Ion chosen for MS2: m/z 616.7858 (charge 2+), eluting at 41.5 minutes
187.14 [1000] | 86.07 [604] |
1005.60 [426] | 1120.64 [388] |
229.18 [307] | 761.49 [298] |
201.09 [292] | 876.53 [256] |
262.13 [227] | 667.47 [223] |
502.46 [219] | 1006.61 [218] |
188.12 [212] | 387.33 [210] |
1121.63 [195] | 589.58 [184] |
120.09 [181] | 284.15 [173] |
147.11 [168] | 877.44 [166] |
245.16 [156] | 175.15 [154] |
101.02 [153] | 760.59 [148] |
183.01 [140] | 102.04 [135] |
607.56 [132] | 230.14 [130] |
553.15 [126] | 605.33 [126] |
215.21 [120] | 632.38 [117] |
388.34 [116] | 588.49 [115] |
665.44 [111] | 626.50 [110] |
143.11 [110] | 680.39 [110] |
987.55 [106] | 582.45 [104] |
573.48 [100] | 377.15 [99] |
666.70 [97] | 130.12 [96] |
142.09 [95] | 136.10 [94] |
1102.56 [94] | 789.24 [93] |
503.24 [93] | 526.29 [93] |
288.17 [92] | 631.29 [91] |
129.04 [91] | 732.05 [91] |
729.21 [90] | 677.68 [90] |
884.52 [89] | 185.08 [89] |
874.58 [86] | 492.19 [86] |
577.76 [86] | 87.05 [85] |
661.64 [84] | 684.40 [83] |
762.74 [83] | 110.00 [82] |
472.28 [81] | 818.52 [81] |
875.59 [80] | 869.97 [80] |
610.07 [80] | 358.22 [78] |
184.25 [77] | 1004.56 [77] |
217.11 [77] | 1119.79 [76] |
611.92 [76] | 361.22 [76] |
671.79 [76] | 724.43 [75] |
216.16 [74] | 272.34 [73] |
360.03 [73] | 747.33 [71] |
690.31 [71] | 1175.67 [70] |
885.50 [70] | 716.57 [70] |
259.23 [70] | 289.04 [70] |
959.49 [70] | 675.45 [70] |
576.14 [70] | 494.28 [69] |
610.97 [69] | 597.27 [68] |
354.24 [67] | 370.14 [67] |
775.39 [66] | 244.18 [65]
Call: LDEDEEDVLR
Estimated confidence: 99%
Chemical formula: C50H81N13O23
Mass error: +0.2 ppm
Explained intensity: 11%
Cleavages seen: 7 of 9
Protein match: PH domain-containing protein (TGME49_202120, S8GEJ5)
Species: Toxoplasma gondii
Precursor neutral mass: 1231.557 Da
What each peak is:
175.15 → y1
288.17 → y2
387.33 → y3
502.46 → y4
631.29 → y5
1004.56 → y8
229.18 → b2
358.22 → b3
201.09 → a2

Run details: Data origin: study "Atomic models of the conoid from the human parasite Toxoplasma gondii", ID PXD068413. This one is from Toxoplasma gondii. Protein cleavage by trypsin. The spectra were recorded on Orbitrap Eclipse. Fragment masses are of low resolution, good to about 0.5 m/z.